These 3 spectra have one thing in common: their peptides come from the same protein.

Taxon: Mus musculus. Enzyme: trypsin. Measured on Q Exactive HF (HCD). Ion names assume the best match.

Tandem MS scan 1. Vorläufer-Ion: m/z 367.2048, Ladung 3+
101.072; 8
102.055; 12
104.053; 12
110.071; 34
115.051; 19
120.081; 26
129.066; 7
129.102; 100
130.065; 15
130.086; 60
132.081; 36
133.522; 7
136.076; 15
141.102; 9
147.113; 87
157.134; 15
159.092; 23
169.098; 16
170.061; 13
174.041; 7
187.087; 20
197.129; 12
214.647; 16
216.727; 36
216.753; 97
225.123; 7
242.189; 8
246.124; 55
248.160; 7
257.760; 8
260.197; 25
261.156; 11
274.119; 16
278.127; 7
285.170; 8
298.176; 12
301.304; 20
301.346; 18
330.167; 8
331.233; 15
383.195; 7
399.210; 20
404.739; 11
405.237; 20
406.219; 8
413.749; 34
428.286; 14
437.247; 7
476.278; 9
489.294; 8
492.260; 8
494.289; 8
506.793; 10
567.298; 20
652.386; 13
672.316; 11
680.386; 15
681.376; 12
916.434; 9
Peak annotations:
y1+ +K: 147.11
y2+ +L: 260.20
y3+ +A: 331.23
y4+ +P: 428.29
y4++: 214.65
y7++ +QRN: 413.75
y8++ +W: 506.79
b2+ +SW: 274.12
b5+ +QRN: 672.32
y1-H2O+: 129.10
y1-NH3+: 130.09
y7-NH3++: 405.24
a2+: 246.12
internal-QRN: 399.21
imm Q: 101.07
imm W: 159.09
Top hit: SWQRNPALK
Posterior probability: 99%
Lower-ranked matches: nothing close

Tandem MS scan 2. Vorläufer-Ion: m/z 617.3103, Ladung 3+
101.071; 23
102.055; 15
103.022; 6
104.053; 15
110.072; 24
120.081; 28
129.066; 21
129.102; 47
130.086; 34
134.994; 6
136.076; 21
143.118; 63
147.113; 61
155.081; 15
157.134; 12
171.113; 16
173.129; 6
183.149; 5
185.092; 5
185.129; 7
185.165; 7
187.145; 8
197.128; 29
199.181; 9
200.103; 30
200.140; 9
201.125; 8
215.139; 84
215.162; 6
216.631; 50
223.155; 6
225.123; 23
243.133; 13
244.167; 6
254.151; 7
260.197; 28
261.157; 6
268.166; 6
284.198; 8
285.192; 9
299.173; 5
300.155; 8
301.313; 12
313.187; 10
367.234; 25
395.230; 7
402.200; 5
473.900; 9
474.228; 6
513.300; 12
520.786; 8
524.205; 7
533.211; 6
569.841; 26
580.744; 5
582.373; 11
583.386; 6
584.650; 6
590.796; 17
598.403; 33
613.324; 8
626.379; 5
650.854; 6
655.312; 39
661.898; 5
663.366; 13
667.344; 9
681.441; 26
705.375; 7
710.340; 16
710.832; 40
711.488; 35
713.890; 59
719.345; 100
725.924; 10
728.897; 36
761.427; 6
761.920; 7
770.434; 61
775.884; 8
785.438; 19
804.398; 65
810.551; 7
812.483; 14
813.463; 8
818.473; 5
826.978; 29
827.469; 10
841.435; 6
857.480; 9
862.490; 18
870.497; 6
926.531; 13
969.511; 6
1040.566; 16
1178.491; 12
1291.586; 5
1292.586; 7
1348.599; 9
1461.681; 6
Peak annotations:
y1+ +K: 147.11
y2+ +L: 260.20
y3++ +L: 187.15
y10++: 590.80
y11++ +E: 655.31
y12++ +Q: 719.35
y13++ +I: 775.88
y14++ +G: 804.40
b2+ +EL: 243.13
b3+ +G: 300.16
y1-H2O+: 129.10
y1-NH3+: 130.09
y7-NH3++: 402.20
y11-NH3+: 1292.59
y12-H2O++: 710.34
y12-NH3++: 710.83
b2-H2O+: 225.12
b4-H2O+: 395.23
a1+: 102.06
a2+: 215.14
internal-LGI: 284.20
internal-GIQ: 299.17
imm Q: 101.07
Top hit: ELGIQECTRCEQSLLK
Posterior probability: 99%
Lower-ranked matches: nothing close

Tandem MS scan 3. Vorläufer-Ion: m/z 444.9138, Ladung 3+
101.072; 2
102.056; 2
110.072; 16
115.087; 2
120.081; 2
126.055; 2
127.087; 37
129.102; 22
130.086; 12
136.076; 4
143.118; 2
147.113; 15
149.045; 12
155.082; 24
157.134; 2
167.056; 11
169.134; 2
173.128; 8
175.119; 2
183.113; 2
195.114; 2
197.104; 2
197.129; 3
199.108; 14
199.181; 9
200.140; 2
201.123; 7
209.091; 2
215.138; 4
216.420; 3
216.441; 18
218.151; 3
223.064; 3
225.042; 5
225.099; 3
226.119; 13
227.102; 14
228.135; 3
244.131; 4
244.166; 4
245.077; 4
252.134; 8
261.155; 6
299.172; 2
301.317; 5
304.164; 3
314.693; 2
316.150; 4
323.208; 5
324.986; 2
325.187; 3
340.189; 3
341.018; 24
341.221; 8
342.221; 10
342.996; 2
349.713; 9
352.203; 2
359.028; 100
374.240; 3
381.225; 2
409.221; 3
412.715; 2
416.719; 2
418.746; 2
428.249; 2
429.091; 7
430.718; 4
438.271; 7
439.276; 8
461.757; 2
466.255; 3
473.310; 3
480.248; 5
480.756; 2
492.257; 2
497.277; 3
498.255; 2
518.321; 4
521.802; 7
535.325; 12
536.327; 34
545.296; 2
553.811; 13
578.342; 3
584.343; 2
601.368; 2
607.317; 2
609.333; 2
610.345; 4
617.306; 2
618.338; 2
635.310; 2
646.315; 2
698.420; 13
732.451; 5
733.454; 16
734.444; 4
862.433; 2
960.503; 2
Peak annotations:
y1+ +K: 147.11
y2+ +N: 261.16
y3+ +L: 374.24
y4+ +V: 473.31
y5+ +Q: 601.37
y6+ +P: 698.42
y6++: 349.71
y8++ +SH: 461.76
y9++ +A: 497.28
y10++ +L: 553.81
y11++ +E: 618.34
b2+ +PE: 227.10
b3+ +L: 340.19
b5+ +AS: 498.26
b6+ +H: 635.31
b8++ +PQ: 430.72
b9++ +V: 480.25
y1-H2O+: 129.10
y1-NH3+: 130.09
y2-NH3+: 244.13
y5-NH3+: 584.34
y11-H2O++: 609.33
b2-H2O+: 209.09
b6-H2O+: 617.31
a2+: 199.11
a6+: 607.32
internal-PQV: 325.19
internal-QVL: 341.22
internal-LASH: 409.22
internal-PQVL: 438.27
imm Q: 101.07
imm E: 102.06
imm H: 110.07
Top hit: PELASHPQVLNK
Posterior probability: 99%
Lower-ranked matches: nothing close

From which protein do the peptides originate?
Neurochondrin (Ncdn, Q9Z0E0).

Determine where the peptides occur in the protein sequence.
PELASHPQVLNK (118-129), SWQRNPALK (275-283), ELGIQECTRCEQSLLK (342-357).

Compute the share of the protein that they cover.
37 of its 729 residues (5%).